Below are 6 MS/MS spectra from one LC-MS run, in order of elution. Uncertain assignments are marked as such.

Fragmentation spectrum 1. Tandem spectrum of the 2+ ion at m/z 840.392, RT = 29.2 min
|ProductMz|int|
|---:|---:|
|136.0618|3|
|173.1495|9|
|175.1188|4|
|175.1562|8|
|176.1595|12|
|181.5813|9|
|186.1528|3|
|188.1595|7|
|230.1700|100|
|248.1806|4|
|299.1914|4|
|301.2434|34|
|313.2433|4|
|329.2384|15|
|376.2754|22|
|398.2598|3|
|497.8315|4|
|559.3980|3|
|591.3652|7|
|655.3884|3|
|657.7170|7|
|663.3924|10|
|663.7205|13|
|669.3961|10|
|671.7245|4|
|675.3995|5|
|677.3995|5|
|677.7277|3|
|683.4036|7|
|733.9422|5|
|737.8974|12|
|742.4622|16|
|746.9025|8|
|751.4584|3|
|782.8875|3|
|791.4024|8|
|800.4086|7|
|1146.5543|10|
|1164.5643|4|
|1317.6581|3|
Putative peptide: [TMT6plex]-S[Phospho]NSNSNNNYK[TMT6plex] (prob. 0.35); alternatively [TMT6plex]-SNSNS[Phospho]NNNYK[TMT6plex] (prob. 0.05); alternatively another sequence or form (prob. 0.60)
Interpreted peaks under the best match: 230.1700 is whole tag; 376.2754 is y1; 791.4024 is parent-H3PO4++

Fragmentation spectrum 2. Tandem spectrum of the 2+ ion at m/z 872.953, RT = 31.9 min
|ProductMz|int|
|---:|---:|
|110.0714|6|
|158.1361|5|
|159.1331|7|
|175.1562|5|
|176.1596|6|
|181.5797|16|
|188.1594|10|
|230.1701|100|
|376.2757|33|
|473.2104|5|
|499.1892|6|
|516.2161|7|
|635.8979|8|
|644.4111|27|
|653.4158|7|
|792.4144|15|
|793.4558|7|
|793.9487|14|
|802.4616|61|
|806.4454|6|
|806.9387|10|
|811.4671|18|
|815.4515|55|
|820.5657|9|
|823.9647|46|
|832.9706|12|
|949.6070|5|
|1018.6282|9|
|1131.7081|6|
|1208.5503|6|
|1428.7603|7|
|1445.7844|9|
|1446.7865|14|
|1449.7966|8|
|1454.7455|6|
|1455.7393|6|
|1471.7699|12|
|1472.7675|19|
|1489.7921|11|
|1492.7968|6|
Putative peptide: no confident match

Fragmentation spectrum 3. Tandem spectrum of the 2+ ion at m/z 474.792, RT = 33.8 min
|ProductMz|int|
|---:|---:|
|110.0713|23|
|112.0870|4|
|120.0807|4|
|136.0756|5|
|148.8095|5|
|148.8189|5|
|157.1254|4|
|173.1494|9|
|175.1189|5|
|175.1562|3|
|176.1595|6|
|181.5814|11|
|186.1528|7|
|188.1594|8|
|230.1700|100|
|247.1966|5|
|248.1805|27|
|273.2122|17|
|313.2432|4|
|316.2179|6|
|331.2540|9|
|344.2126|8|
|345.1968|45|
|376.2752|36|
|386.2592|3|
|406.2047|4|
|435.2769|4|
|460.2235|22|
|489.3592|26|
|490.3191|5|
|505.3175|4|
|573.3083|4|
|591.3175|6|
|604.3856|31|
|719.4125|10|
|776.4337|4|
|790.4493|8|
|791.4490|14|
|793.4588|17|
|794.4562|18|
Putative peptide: no confident match

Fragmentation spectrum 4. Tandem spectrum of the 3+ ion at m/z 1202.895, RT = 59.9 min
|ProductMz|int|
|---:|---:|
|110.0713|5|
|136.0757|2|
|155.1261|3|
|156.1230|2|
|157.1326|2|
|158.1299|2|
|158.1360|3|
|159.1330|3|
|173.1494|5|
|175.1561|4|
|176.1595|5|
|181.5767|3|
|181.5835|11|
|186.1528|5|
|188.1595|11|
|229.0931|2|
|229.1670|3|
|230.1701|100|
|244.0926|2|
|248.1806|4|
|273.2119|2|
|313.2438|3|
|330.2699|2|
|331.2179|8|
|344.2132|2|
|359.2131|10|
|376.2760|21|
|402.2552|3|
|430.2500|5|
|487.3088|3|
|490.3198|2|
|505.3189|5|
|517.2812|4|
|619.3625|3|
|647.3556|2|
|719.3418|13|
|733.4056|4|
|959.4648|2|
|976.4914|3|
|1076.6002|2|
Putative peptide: unidentified

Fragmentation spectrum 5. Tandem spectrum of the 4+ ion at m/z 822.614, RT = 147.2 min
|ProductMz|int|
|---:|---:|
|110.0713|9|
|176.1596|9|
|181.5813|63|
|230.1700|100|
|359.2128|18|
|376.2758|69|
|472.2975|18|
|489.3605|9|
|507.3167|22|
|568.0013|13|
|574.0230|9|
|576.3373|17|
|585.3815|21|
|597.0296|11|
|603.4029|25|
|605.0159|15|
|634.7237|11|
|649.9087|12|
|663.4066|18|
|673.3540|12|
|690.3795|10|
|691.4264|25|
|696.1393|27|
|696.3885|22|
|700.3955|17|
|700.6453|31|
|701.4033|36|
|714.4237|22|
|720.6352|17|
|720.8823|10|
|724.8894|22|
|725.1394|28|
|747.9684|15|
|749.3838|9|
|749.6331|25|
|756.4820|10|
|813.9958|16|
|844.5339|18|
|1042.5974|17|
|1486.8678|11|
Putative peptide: no peptide assigned

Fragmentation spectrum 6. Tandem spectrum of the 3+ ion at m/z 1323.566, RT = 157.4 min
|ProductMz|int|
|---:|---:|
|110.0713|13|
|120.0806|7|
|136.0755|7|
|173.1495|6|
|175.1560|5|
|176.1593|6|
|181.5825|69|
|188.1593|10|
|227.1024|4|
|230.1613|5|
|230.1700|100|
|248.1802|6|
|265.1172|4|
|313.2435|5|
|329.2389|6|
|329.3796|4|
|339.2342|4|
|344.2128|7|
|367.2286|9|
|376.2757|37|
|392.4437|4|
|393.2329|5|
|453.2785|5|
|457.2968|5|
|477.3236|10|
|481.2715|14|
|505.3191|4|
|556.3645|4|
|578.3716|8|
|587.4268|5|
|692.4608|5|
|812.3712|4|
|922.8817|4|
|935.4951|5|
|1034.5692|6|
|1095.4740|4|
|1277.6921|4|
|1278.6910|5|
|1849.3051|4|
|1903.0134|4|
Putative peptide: no confident match

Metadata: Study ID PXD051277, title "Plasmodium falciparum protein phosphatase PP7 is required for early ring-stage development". The sample is from Plasmodium falciparum 3D7. Experimental condition: strain: 3D7 DiCre PP7-HA:loxP; material: schizonts (saponin-lysed parasite pellet); medium: RPMI 1640 with Albumax II in human erythrocytes; extract: SMOAC phosphopeptide enrichment, basic reversed-phase fractionation; tmt channels: vehicle (DMSO) vs rapamycin-induced PP7 disruption, 5 each; fraction: fraction 4. Digestion protease: trypsin. The measurements used Orbitrap Eclipse as the mass spectrometer and HCD for fragmentation.